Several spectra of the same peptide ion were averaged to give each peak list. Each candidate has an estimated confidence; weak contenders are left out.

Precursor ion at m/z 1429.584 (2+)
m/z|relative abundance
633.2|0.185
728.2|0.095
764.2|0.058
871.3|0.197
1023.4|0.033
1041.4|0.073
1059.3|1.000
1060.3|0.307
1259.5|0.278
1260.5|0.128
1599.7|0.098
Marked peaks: y7 871.3, y9 +ST 1059.3, b7 764.2, b6-H2O 633.2, b11 or y11 1259.5, y14 or b14 1599.7, y9 iso1 1060.3
Best hit: EAGYETIM[+15.9949]M[+15.9949]NSNPETVSTDYDTSDR
Probability correct: 60%

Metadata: The sample was sourced from Zea mays. MS2 fragmentation method: HCD. Fragment tolerance: 0.5 m/z.